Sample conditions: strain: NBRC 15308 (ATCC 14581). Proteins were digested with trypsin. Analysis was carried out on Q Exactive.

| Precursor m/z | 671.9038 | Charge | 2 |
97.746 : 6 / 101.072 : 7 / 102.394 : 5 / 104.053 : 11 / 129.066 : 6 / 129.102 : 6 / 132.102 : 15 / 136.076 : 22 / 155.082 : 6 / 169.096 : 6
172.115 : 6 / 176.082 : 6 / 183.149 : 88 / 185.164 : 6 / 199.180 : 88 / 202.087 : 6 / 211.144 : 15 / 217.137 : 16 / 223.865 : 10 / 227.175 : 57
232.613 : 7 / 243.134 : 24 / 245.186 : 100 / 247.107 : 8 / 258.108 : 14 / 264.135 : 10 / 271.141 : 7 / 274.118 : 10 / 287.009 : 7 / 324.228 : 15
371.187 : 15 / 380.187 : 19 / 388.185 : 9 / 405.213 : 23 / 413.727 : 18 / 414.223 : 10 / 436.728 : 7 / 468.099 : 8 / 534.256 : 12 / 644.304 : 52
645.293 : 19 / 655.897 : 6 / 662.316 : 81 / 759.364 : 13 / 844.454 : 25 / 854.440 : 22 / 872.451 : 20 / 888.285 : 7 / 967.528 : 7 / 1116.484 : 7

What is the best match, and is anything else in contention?
QYLEQPILLLL
Confidence: 99%

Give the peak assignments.
132.102 is y1; 245.186 is y2; 405.213 is b3; 534.256 is b4; 662.316 is b5; 759.364 is b6; 872.451 is b7; 227.175 is y2-H2O; 274.118 is b2-H2O; 388.185 is b3-NH3; 644.304 is b5-H2O; 645.293 is b5-NH3; 854.440 is b7-H2O; 967.528 is b8-H2O; 101.072 is a1; 264.135 is a2; 844.454 is a7; 183.149 is PI-CO internal; 211.144 is PI internal; 243.134 is LE internal; 258.108 is EQ internal; 324.228 is PIL internal; 136.076 is Imm-Y

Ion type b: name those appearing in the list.
b3, b4, b5, b6 and b7.

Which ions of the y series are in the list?
y1 and y2.

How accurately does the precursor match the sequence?
Calc. m/z 671.9027, error +1.7 ppm.